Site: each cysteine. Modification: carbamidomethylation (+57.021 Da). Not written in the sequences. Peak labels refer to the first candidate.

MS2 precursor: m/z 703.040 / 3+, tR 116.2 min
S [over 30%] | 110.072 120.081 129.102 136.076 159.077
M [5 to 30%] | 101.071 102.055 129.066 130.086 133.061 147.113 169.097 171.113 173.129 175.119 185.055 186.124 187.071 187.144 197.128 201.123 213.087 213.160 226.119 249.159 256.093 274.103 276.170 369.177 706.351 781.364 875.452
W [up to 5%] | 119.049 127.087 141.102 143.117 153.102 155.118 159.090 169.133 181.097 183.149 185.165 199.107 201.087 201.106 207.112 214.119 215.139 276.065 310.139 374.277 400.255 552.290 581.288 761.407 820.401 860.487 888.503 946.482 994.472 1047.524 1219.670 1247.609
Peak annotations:
- imm. E, 102.055
- imm. F, 120.081
- y1-H2O+, 129.102
- y1-NH3+, 130.086
- y1+, 147.113
- a2+, 159.077
- b2+, 187.071
- b3-H2O+, 256.093
- b3+, 274.103
- b4-H2O+, 369.177
- y3+, 374.277
- b8+, 860.487
- y7+, 875.452
- y8+, 946.482
- y9+, 1047.524
- y11+, 1247.609
Matches: {"DASLVFKVAETANEEEVKK": "90%"}
Modifications: none; Molecular formula: C92H151N23O33; Share of listed intensity explained: 42%; Cleavages seen: 8 of 18

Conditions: Sampled organism(s): Homo sapiens. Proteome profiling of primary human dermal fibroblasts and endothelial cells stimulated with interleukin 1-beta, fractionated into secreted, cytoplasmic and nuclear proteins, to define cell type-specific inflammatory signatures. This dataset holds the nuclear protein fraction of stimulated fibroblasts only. Conditions of this sample: material: fibroblast cells; treatment: interleukin 1-beta; extract: nuclear protein fraction; method: data-dependent LC-MS/MS, Q Exactive, label-free. Proteolytic enzyme: trypsin. How were the ions fragmented? By HCD.